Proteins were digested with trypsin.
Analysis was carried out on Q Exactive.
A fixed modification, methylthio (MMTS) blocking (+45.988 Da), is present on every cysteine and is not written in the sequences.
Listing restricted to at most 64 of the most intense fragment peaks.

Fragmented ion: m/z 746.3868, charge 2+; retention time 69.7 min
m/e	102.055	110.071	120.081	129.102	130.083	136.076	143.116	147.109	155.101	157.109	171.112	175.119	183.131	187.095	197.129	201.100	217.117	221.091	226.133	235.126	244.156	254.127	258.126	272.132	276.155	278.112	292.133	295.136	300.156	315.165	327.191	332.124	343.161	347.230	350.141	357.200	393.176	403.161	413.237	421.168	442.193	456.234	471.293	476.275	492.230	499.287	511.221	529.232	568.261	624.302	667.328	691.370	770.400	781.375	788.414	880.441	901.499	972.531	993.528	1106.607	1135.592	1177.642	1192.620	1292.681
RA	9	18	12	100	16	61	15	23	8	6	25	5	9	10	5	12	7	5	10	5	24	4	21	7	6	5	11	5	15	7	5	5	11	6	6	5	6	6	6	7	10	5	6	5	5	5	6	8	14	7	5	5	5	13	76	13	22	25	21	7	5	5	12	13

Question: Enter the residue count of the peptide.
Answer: The peptide has 14 residues.

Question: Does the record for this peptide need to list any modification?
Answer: No, none to report.

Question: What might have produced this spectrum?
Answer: VAEGYALPSQESIK
Posterior probability: 0.99

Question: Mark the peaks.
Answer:
347.230	y3
476.275	y4
691.370	y6
788.414	y7
901.499	y8
972.531	y9
1135.592	y10
1192.620	y11
171.112	b2
300.156	b3
129.102	y1-H2O
770.400	y7-H2O
143.116	a2
442.193	PSQE internal
102.055	imm E
136.076	imm Y

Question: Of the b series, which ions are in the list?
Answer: b2 and b3.

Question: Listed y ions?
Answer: y3, y4, y6, y7, y8, y9, y10 and y11.